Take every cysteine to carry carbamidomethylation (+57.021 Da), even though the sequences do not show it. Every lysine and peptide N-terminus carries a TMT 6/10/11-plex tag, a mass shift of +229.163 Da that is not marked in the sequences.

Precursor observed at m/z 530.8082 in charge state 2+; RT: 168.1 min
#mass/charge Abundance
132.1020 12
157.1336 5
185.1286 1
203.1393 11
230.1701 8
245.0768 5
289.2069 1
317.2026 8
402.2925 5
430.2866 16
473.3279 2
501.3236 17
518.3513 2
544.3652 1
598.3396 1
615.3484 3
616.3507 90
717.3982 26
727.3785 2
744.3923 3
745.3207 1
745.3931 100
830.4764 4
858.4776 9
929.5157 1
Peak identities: 132.1020 -> y(1), 203.1393 -> y(2), 317.2026 -> b(1), 430.2866 -> b(2), 501.3236 -> b(3), 616.3507 -> b(4), 745.3931 -> b(5), 858.4776 -> b(6), 929.5157 -> b(7), 185.1286 -> y(2)-H2O, 598.3396 -> b(4)-H2O, 727.3785 -> b(5)-H2O, 289.2069 -> a(1), 402.2925 -> a(2), 473.3279 -> a(3), 717.3982 -> a(5), 245.0768 -> internal DE, 230.1701 -> tag ion
Assignment: SLADELAL (prob. 99%)
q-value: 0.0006
From protein: L-lactate dehydrogenase B chain (LDHB, P07195)
Protein positions: 44-51
Precursor neutral mass: 1059.602 Da

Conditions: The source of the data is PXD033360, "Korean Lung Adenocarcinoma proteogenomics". The biological material was derived from Homo sapiens. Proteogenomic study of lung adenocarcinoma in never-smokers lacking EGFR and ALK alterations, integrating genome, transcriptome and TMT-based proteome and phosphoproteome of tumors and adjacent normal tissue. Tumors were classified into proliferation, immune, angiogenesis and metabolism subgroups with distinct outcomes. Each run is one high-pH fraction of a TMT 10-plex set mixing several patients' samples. Sample conditions: material: lung tissue; clinical group: never-smoker lung adenocarcinoma without EGFR or ALK alteration; extract: tryptic peptides, high-pH reversed-phase fraction, global proteome; fraction: 3. The digestion used trypsin. Spectra were recorded on Q Exactive using HCD fragmentation.